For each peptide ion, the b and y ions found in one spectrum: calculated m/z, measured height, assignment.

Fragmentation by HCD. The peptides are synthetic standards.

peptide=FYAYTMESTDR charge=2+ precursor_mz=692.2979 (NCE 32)
  175.119/330 (y1)
  290.146/40 (y2)
  311.139/750 (b2)
  382.176/340 (b3)
  391.194/40 (y3)
  478.226/220 (y4)
  607.268/190 (y5)
  738.309/330 (y6)
  839.356/640 (y7)
  1002.420/600 (y8)
  1073.457/1000 (y9)
  1236.520/90 (y10)

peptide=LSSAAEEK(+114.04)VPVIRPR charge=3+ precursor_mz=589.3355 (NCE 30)
  175.119/30 (y1)
  201.123/120 (b2)
  272.172/10 (y2)
  288.155/10 (b3)
  359.193/10 (b4)
  369.243/70 (y6++)
  418.777/50 (y7++)
  539.846/120 (y8++)
  604.367/280 (y9++)
  668.888/480 (y10++)
  704.407/680 (y11++)
  737.478/70 (y6)
  739.926/380 (y12++)
  783.442/1000 (y13++)
  826.958/810 (y14++)

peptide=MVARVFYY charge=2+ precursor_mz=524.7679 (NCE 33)
  182.081/680 (y1)
  231.116/130 (b2)
  345.145/180 (y2)
  458.254/150 (b4)
  557.323/180 (b5)
  704.391/650 (b6)
  818.420/1000 (y6)
  867.455/400 (b7)
  917.488/410 (y7)